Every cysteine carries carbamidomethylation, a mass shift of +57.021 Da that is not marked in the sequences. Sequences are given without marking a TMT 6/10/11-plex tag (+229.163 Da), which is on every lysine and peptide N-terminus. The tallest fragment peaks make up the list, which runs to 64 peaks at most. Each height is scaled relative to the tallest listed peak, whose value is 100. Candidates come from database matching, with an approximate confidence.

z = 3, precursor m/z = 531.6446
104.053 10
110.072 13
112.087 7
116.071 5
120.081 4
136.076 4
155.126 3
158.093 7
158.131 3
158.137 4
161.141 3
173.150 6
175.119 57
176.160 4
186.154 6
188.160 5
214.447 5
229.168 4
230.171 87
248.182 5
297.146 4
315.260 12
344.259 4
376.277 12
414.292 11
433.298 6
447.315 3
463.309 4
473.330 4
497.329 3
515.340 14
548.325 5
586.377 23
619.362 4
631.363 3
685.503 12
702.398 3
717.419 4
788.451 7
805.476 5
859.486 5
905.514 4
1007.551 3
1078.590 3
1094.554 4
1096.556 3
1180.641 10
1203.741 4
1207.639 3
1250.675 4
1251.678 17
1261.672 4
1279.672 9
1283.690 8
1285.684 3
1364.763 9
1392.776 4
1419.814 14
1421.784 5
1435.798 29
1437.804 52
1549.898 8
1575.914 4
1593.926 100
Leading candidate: LATAMAGKTDR 99%
Molecular formula: C62[13C]8H123N17[15N]2O20S
Theoretical neutral mass: 1591.9122 Da
Precursor error: -0.1 ppm
Cleavages seen: 7 of 10
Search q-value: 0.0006
Protein: Protein SDA1 homolog (SDAD1, Q9NVU7)
Protein's organism: Homo sapiens
Measured neutral mass: 1591.912 Da
Residues whose order the peaks leave open: G7-D10
Assigned peaks:
- y1, 175.12
- y5, 805.48
- y7, 1007.55
- y8, 1078.59
- y10, 1250.68
- b2, 414.29
- b3, 515.34
- b4, 586.38
- b5, 717.42
- b6, 788.45
- y1-17, 158.09
- y6-17, 859.49
- b3-18, 497.33
- a1, 315.26
- int(GKTD), 631.36
- imm(M), 104.05
- imm(R-17), 112.09
- cleaved tag, 230.17

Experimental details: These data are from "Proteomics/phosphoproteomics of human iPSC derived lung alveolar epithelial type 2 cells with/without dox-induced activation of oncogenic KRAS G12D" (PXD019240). The sample analysed here came from Homo sapiens. Experimental condition: strain: iPSC line with NKX2-1 GFP and SFTPC tdTomato reporters; material: iPSC-derived alveolar epithelial type 2 cells; genotype: doxycycline-inducible KRAS G12D in AAVS1; extract: whole proteome; tmt mix: doxycycline vs vehicle. The protease here was trypsin. Data were collected on Q Exactive HF-X. Fragment peaks have been charge-reduced to 1+ wherever their charge could be determined.